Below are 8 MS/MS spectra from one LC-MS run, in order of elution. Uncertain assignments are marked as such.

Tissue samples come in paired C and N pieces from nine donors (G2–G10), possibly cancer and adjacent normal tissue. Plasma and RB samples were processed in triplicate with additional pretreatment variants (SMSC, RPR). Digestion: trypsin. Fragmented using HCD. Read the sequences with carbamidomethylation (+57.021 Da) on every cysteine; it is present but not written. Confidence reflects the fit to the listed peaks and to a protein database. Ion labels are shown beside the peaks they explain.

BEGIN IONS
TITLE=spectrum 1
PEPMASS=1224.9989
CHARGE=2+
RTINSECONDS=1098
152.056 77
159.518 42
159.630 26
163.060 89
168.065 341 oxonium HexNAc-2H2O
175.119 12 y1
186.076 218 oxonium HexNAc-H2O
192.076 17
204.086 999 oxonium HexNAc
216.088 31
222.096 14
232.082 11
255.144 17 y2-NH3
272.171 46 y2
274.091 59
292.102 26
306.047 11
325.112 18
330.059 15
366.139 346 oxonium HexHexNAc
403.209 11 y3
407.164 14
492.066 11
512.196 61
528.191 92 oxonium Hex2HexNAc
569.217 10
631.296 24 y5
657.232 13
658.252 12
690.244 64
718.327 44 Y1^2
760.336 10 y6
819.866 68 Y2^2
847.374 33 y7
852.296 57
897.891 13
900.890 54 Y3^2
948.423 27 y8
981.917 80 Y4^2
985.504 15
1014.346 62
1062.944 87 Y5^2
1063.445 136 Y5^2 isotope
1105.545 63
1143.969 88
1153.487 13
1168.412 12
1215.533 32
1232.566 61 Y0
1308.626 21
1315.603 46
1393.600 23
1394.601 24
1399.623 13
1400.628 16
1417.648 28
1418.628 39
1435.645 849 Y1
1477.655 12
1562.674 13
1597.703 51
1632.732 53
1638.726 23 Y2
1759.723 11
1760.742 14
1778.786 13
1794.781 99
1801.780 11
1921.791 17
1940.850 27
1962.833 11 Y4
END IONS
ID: ANVTSENNMPR plus an N-glycan near 1216 Da; its composition is open, 0.90

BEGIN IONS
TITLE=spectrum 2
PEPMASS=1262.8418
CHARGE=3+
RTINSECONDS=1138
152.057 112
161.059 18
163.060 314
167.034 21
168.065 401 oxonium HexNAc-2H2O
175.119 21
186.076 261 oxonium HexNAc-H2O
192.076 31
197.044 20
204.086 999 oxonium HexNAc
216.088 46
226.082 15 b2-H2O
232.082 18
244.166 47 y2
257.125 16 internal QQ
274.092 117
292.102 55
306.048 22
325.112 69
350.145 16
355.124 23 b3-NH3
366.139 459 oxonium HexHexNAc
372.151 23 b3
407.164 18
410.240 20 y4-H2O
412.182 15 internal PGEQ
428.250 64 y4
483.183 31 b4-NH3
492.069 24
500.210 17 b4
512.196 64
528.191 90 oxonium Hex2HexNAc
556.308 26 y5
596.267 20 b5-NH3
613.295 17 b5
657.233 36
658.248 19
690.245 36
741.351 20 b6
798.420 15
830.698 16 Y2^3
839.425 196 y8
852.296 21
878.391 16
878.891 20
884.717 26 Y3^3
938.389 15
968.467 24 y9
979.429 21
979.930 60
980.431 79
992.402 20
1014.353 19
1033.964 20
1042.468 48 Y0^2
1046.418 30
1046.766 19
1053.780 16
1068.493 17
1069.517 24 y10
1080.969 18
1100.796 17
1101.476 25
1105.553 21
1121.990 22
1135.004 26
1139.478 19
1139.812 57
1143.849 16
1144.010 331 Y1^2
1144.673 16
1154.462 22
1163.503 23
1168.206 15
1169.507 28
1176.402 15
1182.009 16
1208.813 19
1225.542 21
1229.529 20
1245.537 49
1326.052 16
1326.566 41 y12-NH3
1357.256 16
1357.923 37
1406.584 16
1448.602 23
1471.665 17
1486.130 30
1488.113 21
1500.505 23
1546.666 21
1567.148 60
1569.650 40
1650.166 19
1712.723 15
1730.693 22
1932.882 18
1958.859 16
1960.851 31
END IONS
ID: QDQQLQNCTEPGEQPSPK with an N-glycan of about 1703 Da, composition not settled, 0.90

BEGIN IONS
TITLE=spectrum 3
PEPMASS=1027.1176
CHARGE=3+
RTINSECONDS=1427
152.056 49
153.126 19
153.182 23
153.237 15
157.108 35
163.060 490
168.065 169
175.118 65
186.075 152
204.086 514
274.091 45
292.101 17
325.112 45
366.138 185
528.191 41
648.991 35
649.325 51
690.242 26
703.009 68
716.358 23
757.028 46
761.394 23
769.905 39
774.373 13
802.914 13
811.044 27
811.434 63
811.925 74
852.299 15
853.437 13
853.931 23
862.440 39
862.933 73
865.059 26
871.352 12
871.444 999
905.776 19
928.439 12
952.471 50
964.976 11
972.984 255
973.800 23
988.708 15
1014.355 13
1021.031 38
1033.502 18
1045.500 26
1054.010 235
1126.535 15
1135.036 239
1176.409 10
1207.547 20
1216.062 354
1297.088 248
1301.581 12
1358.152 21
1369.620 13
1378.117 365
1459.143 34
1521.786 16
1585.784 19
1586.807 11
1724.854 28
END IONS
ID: none found

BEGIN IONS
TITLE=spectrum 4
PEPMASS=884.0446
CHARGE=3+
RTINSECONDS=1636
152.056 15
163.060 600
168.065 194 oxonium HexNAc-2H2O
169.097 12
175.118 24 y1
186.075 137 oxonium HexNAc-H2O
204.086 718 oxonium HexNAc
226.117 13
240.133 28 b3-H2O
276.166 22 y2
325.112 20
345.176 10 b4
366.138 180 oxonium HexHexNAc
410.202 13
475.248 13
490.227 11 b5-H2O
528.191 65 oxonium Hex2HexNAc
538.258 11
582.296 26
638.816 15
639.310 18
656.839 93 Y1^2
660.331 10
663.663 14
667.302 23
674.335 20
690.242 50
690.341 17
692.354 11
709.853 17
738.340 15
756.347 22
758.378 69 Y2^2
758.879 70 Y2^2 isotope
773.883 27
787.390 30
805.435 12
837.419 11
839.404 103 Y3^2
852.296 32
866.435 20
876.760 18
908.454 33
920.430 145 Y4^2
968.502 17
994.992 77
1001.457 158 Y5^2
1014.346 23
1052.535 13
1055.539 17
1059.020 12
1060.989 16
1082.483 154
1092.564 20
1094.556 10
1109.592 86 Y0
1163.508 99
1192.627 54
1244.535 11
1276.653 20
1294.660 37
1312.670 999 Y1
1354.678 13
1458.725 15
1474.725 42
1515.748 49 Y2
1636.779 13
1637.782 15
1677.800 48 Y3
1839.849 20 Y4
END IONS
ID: GSLSYLNVTR, glycosylated (about 1541 Da of glycan, composition uncertain), 0.90

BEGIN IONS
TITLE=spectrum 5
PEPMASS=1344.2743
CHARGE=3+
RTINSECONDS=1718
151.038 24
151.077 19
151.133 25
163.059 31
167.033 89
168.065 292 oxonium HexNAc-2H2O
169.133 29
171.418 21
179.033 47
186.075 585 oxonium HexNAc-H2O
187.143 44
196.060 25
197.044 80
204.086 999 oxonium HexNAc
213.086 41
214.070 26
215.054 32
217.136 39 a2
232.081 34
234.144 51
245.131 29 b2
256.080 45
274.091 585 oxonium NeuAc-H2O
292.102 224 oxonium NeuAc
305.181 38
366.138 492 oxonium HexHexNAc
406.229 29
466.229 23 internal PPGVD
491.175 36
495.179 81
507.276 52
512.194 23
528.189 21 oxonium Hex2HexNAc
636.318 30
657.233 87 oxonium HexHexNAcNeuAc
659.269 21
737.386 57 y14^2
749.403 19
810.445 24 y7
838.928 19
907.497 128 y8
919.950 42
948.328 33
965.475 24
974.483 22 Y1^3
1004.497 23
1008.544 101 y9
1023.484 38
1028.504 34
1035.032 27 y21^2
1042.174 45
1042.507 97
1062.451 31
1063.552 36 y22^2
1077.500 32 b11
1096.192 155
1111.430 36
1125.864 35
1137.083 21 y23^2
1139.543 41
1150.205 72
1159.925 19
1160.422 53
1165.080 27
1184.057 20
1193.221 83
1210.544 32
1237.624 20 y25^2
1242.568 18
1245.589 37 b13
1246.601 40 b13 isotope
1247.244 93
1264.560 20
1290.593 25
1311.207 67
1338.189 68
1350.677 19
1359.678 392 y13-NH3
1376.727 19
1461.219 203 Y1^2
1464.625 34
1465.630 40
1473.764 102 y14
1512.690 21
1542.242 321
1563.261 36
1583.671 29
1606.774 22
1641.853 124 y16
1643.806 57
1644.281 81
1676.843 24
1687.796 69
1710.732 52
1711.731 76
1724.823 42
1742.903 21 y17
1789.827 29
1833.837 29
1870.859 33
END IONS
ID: IMNSFGPSAATPAPPGVDTPPPSRPEK plus O-linked sugar of composition HexNAc2Hex2NeuAc2 (+1312.455 Da), site not determined, 0.90

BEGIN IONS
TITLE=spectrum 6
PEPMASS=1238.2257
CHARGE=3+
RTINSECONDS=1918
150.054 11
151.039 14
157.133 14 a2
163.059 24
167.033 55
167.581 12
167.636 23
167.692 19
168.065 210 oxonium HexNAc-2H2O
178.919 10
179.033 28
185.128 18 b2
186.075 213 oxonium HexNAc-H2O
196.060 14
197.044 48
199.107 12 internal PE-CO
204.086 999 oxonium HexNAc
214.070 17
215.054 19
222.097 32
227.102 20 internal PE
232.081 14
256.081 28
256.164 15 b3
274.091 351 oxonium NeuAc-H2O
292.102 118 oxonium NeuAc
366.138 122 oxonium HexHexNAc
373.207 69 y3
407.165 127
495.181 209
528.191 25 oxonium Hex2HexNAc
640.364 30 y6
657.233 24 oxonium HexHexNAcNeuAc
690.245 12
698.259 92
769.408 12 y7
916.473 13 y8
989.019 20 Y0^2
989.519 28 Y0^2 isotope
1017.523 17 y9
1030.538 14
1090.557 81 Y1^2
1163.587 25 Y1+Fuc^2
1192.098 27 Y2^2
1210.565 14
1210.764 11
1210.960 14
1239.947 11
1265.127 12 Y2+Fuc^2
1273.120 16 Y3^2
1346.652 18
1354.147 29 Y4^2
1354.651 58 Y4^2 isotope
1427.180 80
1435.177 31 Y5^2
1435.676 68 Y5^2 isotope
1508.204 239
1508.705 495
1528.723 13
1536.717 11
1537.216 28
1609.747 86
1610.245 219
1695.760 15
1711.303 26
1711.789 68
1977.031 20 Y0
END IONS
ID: ALAYGEKN(HexNAc4Hex3Fuc1NeuAc1)LTFEGPLPEK, 0.90
Backbone bonds with an ion: 7 of 17; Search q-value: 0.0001; Order not shown by the fragments: A1-L2, Y4-L9, G13-L15, P16-K18

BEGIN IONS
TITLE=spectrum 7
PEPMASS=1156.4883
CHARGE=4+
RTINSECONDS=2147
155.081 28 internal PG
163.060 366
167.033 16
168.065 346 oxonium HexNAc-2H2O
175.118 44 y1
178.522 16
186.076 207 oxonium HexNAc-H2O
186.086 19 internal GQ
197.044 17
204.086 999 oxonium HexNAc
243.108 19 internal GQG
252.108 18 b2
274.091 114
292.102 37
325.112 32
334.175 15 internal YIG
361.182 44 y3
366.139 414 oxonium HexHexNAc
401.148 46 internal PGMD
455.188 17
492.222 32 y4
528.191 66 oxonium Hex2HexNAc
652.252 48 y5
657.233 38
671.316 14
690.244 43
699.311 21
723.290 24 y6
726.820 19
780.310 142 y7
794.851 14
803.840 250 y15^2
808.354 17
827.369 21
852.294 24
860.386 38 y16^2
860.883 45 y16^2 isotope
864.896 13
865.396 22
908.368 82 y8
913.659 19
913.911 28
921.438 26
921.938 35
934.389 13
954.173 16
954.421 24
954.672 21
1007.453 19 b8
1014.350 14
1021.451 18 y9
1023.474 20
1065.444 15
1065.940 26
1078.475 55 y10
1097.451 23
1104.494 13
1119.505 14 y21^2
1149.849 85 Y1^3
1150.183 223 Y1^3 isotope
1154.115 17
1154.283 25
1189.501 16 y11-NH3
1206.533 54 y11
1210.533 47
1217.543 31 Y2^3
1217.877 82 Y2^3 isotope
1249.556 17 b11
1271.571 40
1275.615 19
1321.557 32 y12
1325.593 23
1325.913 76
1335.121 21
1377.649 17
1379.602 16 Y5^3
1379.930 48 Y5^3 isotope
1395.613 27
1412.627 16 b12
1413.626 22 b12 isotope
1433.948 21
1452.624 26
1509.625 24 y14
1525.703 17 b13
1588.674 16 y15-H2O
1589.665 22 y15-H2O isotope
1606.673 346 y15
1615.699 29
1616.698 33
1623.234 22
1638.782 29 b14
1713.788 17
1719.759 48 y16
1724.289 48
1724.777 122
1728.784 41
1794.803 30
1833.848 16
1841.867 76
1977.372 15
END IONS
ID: NHTYNTYIGQGYIIPGMDQGLQGACMGER with an N-glycan of about 1378 Da, composition not settled, 0.90

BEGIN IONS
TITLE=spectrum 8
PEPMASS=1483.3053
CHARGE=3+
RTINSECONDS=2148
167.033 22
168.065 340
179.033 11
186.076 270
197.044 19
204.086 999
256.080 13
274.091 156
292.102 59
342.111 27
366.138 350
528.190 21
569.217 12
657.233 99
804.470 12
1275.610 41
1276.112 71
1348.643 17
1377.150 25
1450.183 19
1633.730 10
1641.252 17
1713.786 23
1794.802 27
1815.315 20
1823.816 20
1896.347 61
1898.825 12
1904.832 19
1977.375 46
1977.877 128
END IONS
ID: unknown